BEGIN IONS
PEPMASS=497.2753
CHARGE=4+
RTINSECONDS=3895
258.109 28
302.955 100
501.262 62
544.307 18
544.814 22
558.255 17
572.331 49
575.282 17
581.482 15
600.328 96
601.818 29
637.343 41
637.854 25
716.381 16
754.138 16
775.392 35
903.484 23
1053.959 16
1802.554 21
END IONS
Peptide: VRMNVLADALKSINNAEK
Certainty: high
Calculated monoisotopic mass: 1985.0728 Da
Error: -0.4 ppm
Share of listed intensity explained: 64%
Cleavages seen: 8 of 17
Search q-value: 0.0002
Protein: Small ribosomal subunit protein uS8 (RPS15A, P62244)
Position in protein: 2-19
Measured neutral mass: 1985.072 Da
Residues whose order the peaks leave open: V1-N4, A9-L10, S12-I13, N14-K18
What each peak is:
m/z 575.282: y5
m/z 775.392: y7
m/z 903.484: y8
m/z 544.307: y10(2+)
m/z 601.818: y11(2+)
m/z 637.343: y12(2+)
m/z 501.262: b4
m/z 600.328: b5
m/z 558.255: y5-NH3
m/z 572.331: a5
m/z 258.109: int. ADA

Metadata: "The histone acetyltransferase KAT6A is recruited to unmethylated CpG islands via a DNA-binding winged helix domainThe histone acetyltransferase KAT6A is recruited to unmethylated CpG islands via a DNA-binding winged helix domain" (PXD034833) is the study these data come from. Sampled organism(s): Homo sapiens. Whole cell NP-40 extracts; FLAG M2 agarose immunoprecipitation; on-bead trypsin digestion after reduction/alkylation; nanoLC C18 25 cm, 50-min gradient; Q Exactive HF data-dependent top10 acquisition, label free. For digestion, trypsin was used. Note that the data were acquired on Q Exactive HF with HCD fragmentation.